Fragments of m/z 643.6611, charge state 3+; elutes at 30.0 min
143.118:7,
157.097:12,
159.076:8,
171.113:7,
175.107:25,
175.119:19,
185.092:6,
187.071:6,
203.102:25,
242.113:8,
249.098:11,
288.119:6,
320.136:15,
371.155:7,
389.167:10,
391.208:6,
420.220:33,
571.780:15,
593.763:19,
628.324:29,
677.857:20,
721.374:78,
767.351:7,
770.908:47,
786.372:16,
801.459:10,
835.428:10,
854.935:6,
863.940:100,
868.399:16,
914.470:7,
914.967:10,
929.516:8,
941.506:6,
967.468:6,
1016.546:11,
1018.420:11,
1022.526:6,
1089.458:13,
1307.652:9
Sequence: TTGEVSVLAREPGPDGTSR (prob. 99%)
Molecular formula: C79H133N25O31 | Error: +0.8 ppm | Explained intensity: 73% | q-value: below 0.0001
Matched peaks:
175.119	y1
420.220	y4
786.372	y8
571.780	y11(2+)
628.324	y12(2+)
677.857	y13(2+)
721.374	y14(2+)
770.908	y15(2+)
835.428	y16(2+)
863.940	y17(2+)
914.470	y18(2+)
203.102	b2
389.167	b4
854.935	y17-H2O(2+)
185.092	b2-H2O
242.113	b3-H2O
371.155	b4-H2O
175.107	a2
159.076	internal TG
187.071	internal GE
288.119	internal TGE
914.967	y18(2+) M+1

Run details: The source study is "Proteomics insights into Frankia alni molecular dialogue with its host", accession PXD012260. Taxon: Frankia alni ACN14a. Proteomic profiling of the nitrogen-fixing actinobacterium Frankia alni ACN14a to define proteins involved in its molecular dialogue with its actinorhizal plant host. Experimental condition: strain: ACN14a. Digestion enzyme: trypsin. Spectrometer: Q Exactive.